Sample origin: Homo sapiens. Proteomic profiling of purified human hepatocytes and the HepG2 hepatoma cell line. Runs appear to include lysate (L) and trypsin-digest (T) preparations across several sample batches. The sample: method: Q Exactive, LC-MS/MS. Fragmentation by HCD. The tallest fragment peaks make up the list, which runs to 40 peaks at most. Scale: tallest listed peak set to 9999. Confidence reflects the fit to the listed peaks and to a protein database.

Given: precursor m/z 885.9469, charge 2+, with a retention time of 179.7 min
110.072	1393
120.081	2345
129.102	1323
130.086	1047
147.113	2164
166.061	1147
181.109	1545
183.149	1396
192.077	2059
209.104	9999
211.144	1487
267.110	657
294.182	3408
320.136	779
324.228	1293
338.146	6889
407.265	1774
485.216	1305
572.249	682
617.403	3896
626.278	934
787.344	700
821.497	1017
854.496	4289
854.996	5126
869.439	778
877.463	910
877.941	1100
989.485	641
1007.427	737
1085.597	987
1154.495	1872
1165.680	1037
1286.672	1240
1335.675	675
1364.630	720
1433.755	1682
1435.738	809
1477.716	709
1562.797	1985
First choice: AHEFSNTYGFPIIFK (confidence 0.99)
Mass error: +0.9 ppm
Share of listed intensity explained: 75%
Bond coverage: 13 of 14
Protein match: Pyruvate carboxylase, mitochondrial (PC, P11498)
Position in protein: 180-194
Taxon: Homo sapiens
Order not fixed by the main ion series: A1-H2
What each peak is: b2 (209.10); b3 (338.15); y5 (617.40); y2 (294.18); immonium F (120.08); y1 (147.11); y13 (1562.80); b10 (1154.50); y3 (407.27); y12 (1433.76); a2 (181.11); internal PI (211.14); internal PI-CO (183.15); immonium H (110.07); y1-H2O (129.10); b4 (485.22); internal PII (324.23); y11 (1286.67); y1-NH3 (130.09); y7 (821.50); y9 (1085.60); b11++ (626.28); b3-H2O (320.14); b9 (1007.43); b12 (1364.63); b13 (1477.72); b7 (787.34); b5 (572.25); internal HE (267.11)